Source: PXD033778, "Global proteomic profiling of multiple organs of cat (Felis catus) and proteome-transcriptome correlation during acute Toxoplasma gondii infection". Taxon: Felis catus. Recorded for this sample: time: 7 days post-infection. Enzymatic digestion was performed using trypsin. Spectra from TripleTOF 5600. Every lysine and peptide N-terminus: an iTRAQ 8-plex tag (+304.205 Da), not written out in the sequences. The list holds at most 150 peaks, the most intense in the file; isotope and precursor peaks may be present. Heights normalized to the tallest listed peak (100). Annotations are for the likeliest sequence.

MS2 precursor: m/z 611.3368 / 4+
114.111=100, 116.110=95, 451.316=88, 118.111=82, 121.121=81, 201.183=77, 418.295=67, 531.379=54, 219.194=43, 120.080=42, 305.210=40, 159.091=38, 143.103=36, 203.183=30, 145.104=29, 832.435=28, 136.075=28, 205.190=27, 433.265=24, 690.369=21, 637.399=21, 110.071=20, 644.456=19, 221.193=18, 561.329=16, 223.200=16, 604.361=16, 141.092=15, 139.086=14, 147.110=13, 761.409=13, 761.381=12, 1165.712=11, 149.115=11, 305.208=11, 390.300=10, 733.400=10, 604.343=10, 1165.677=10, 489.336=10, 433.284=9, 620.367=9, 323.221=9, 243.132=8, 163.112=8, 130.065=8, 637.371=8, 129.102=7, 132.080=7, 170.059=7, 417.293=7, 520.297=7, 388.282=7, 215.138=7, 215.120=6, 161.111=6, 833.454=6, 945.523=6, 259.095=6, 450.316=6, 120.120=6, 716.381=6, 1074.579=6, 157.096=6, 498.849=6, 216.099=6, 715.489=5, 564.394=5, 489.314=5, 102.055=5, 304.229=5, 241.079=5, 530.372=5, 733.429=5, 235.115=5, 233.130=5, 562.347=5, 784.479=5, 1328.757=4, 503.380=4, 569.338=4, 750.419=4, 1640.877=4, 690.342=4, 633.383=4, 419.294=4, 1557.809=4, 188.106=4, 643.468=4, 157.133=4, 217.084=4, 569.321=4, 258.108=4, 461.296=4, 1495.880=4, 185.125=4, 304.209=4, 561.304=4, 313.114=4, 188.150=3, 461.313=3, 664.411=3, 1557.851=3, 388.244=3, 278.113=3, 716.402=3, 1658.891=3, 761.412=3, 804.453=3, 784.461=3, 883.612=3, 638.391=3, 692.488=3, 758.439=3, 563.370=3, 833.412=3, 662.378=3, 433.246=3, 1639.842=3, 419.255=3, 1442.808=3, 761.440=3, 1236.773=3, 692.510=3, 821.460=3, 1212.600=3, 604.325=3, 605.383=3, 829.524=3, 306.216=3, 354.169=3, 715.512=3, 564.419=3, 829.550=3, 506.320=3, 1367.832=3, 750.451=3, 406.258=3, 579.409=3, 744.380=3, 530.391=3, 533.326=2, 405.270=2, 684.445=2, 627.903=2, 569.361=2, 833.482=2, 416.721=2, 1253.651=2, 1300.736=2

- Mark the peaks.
    451.316 y1
  637.399 y2
  784.479 y3
  418.295 b1
  489.336 b2
  604.361 b3
  733.400 b4
  1165.712 b5
  1328.757 b6
  1442.808 b7
  1557.851 b8
  1658.891 b9
  620.367 y2-NH3
  1640.877 b9-H2O
  390.300 a1
  102.055 imm. E
  136.075 imm. Y
  159.091 imm. W
  114.111 reporter
  116.110 reporter
  118.111 reporter
  120.120 reporter
  121.121 reporter

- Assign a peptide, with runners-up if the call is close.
  IADEKYNDTFWK [0.99]

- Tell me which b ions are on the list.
  b1, b2, b3, b4, b5, b6, b7, b8 and b9.

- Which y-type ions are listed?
  y1, y2 and y3.

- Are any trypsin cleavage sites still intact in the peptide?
  Missed cleavage count: 1; located after K5.

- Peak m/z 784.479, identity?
  The peak at m/z 784.479 is the ion y3, which here means the last 3 residues (FWK), charge 1+.